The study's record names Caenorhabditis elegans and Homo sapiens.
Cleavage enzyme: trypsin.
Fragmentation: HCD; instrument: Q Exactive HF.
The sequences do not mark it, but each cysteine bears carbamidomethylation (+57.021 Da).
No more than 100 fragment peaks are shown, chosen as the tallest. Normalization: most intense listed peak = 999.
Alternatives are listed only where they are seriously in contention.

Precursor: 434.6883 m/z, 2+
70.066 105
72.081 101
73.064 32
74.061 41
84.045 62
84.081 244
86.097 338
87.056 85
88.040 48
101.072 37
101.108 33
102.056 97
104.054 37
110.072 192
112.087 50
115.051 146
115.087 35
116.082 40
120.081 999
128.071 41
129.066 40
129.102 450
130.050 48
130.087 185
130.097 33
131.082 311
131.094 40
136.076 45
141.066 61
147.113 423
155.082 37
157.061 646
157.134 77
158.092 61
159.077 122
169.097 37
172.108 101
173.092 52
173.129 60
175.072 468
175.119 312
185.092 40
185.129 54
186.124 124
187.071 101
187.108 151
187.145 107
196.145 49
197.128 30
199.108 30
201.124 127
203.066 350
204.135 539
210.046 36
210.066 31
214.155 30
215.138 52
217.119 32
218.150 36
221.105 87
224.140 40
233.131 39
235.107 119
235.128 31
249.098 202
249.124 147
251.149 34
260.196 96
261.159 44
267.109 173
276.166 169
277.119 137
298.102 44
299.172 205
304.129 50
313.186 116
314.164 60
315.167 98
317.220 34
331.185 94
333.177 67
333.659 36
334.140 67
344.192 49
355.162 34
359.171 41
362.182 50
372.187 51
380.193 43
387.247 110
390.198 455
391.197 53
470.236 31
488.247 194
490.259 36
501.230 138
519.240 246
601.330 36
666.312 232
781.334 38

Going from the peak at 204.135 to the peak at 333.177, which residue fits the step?
They sit 129.042 apart, and that matches glutamate (E) (residue mass 129.043).

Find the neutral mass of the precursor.
867.362 Da, where the mass equals 2 times (m/z − 1.00728).

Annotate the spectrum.
147.113 -> y(1); 204.135 -> y(2); 333.177 -> y(3); 390.198 -> y(4); 519.240 -> y(5); 666.312 -> y(6); 333.659 -> y(6)++; 781.334 -> y(7); 203.066 -> b(2); 129.102 -> y(1)-H2O; 130.087 -> y(1)-NH3; 186.124 -> y(2)-H2O; 187.108 -> y(2)-NH3; 315.167 -> y(3)-H2O; 372.187 -> y(4)-H2O; 501.230 -> y(5)-H2O; 175.072 -> a(2); 334.140 -> FEG internal; 84.045 -> imm. E-H2O; 84.081 -> imm. K-NH3; 88.040 -> imm. D; 101.108 -> imm. K; 102.056 -> imm. E; 120.081 -> imm. F

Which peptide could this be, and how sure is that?
SDFEGEGK - high, 99%

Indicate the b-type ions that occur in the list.
b2.

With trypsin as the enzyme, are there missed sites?
None.

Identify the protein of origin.
Nucleoside hydrolase (Y43F8C.13, Q9XWN7, Caenorhabditis elegans), residues 105 to 112.